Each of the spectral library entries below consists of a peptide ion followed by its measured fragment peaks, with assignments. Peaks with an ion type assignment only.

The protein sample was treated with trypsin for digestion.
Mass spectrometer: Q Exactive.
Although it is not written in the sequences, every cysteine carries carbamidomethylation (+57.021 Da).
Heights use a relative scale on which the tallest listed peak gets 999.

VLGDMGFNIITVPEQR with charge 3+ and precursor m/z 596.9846
  101.071, 44 [imm. Q]
  120.082, 423 [imm. F]
  158.093, 46 [y1-17]
  173.129, 93 [internal TV-28]
  175.119, 226 [y1]
  177.103, 49 [internal GF-28]
  185.165, 304 [a2]
  197.129, 40 [internal VP]
  199.108, 42 [internal PE-28]
  200.140, 65 [internal NI-28]
  201.124, 31 [internal TV]
  205.098, 43 [internal GF]
  213.161, 107 [b2]
  215.139, 29 [internal IT]
  227.103, 117 [internal PE]
  228.134, 43 [internal NI]
  262.119, 53 [internal FN]
  270.182, 20 [b3]
  285.167, 19 [y2-18]
  286.152, 118 [y2-17]
  303.178, 378 [y2]
  319.140, 63 [internal GFN]
  336.137, 22 [internal MGF]
  355.162, 89 [internal PEQ]
  361.119, 20 [internal GDMG]
  385.209, 38 [b4]
  432.221, 77 [y3]
  450.182, 52 [internal MGFN]
  511.260, 20 [y4-18]
  512.248, 311 [y4-17]
  529.276, 963 [y4]
  573.273, 21 [b6]
  628.341, 213 [y5]
  712.359, 19 [y6-17]
  729.391, 999 [y6]
  817.355, 45 [b8-17]
  824.462, 18 [y7-18]
  825.450, 17 [y7-17]
  834.381, 135 [b8]
  842.473, 331 [y7]
Assignment confidence: probable
Not ruled out: VLGDMGFNILTVPEQR [outside chance]

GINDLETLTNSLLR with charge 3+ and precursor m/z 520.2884
  102.055, 51 [imm. E]
  143.118, 999 [a2]
  171.113, 145 [b2]
  173.128, 33 [internal SL-28]
  175.120, 338 [y1]
  184.072, 60 [internal NS-18]
  187.145, 96 [internal TL-28]
  201.124, 157 [internal SL]
  202.083, 137 [internal NS]
  215.140, 65 [internal TL]
  216.098, 51 [internal TN]
  229.119, 43 [internal DL]
  230.078, 289 [internal ND]
  243.135, 52 [internal LE]
  271.177, 110 [y2-17]
  285.156, 31 [b3]
  288.204, 166 [y2]
  297.155, 23 [internal NSL-18]
  303.131, 41 [internal TNS]
  315.166, 110 [internal NSL]
  343.162, 181 [internal IND]
  384.258, 24 [y3-17]
  400.183, 67 [b4]
  401.290, 99 [y3]
  472.203, 26 [internal NDLE]
  488.322, 271 [y4]
  585.339, 118 [y5-17]
  602.363, 461 [y5]
  685.399, 30 [y6-18]
  686.385, 94 [y6-17]
  703.410, 575 [y6]
  798.481, 55 [y7-18]
  799.471, 20 [y7-17]
  816.493, 103 [y7]
  899.527, 42 [y8-18]
  900.519, 35 [y8-17]
  917.541, 130 [y8]
  1028.570, 69 [y9-18]
  1046.589, 71 [y9]
Assignment confidence: secure

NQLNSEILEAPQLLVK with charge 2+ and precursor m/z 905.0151
  129.103, 471 [y1-18]
  226.083, 345 [b2-17]
  243.110, 999 [b2]
  297.155, 62 [internal APQ]
  339.165, 108 [b3-17]
  339.203, 216 [internal PQL]
  356.192, 263 [b3]
  359.265, 75 [y3]
  426.198, 125 [internal EAPQ]
  444.211, 71 [internal LNSE]
  472.354, 86 [y4]
  551.356, 73 [internal PQLLV]
  697.465, 586 [y6]
  768.503, 349 [y7]
  897.539, 127 [y8]
  1010.620, 241 [y9]
  1123.700, 165 [y10]
Assignment confidence: secure

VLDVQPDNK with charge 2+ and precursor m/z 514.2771
  101.071, 63 [imm. Q]
  129.103, 999 [y1-18]
  130.087, 148 [y1-17]
  147.113, 196 [y1]
  185.165, 245 [a2]
  213.160, 57 [b2]
  261.156, 119 [y2]
  328.187, 75 [b3]
  473.236, 315 [y4]
  583.281, 35 [y5-18]
  584.270, 63 [y5-17]
  815.389, 140 [y7]
Assignment confidence: secure

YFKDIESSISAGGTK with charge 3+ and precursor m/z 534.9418
  102.056, 226 [imm. E]
  120.082, 531 [imm. F]
  129.103, 659 [y1-18]
  131.082, 111 [internal SA-28]
  136.076, 999 [imm. Y]
  147.113, 264 [y1]
  159.077, 88 [internal SA]
  173.129, 172 [internal SI-28]
  183.114, 37 [internal SI-18]
  198.087, 24 [internal SAG-18]
  201.125, 157 [internal SI]
  216.098, 92 [internal SAG]
  229.119, 62 [internal DI]
  230.151, 65 [y2-18]
  244.130, 65 [internal KD]
  248.161, 154 [y2]
  273.121, 34 [internal SAGG]
  276.171, 37 [internal FK]
  283.144, 286 [a2]
  305.184, 114 [y3]
  311.139, 67 [b2]
  344.193, 57 [y4-18]
  362.205, 444 [y4]
  391.197, 84 [internal FKD]
  433.242, 334 [y5]
  439.233, 24 [b3]
  502.265, 57 [y6-18]
  520.274, 907 [y6]
  554.262, 95 [b4]
  633.356, 183 [y7]
  667.346, 32 [b5]
  720.384, 55 [y8]
  807.416, 108 [y9]
Assignment confidence: secure